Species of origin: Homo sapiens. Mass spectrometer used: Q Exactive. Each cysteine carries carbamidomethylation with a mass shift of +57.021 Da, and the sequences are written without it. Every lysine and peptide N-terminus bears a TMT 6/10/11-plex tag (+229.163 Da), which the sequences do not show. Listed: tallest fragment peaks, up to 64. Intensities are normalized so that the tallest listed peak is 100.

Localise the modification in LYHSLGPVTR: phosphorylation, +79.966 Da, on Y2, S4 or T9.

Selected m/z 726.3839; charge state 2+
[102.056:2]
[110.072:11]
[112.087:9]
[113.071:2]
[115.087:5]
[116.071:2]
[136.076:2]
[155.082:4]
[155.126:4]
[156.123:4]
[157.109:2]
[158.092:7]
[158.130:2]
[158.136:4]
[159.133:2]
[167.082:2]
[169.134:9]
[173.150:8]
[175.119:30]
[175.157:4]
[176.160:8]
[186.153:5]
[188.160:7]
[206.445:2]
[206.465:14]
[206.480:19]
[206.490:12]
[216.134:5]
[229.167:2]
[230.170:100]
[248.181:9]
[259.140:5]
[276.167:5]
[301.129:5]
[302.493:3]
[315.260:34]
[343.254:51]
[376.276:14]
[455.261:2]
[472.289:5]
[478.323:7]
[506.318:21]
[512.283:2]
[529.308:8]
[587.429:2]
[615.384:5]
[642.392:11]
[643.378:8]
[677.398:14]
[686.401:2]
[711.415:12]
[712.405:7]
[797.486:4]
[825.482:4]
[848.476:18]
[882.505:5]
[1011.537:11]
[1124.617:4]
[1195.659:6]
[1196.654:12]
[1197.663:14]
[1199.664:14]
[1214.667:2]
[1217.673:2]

Evidence: b2 at 506.318 and b3 at 643.378. Fits S4. Does not fit Y2. For y4 at 472.289, y5 at 529.308 and y6 at 642.392, S4 gives a match and placement on T9 gives none. The peptide is LYHS[Phospho]LGPVTR; the site is S4.

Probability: 0.99
Matched peaks: {"175.119": "y1", "276.167": "y2", "472.289": "y4", "529.308": "y5", "642.392": "y6", "343.254": "b1", "506.318": "b2", "643.378": "b3", "157.109": "y1-18", "158.092": "y1-17", "259.140": "y2-17", "455.261": "y4-17", "512.283": "y5-17", "711.415": "y7-98", "848.476": "y8-98", "1011.537": "y9-98", "712.405": "b4-98", "825.482": "b5-98", "882.505": "b6-98", "315.260": "a1", "478.323": "a2", "615.384": "a3", "677.398": "p-98^2+", "155.082": "int(GP)", "301.129": "int(YH)", "110.072": "imm. H", "112.087": "imm. R-17", "136.076": "imm. Y", "230.170": "tag ion"}